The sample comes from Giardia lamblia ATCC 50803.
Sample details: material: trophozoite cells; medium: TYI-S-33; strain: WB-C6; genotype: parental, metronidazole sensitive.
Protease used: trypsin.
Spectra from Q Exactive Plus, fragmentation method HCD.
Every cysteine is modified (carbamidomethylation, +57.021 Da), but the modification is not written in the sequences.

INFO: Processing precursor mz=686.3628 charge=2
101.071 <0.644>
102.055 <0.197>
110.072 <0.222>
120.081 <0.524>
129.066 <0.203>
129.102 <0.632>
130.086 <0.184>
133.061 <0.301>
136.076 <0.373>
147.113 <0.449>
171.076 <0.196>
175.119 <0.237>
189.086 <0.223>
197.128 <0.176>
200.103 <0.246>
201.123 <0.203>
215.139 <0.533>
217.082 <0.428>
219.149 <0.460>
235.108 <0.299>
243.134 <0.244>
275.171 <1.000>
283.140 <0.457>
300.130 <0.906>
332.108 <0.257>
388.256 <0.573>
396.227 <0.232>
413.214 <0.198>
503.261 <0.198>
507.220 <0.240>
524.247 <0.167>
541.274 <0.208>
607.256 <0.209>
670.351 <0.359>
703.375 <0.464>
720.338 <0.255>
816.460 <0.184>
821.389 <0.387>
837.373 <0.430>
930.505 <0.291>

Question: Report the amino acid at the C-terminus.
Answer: K = lysine.

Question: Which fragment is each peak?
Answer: 147.113 = y1 | 275.171 = y2 | 503.261 = y4 | 703.375 = y6 | 816.460 = y7 | 930.505 = y8 | 243.134 = b2 | 129.102 = y1-H2O | 130.086 = y1-NH3 | 102.055 = a1 | 215.139 = a2 | 101.071 = imm(Q)

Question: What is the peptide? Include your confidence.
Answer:
1) ELAQNLSINNQK, 0.99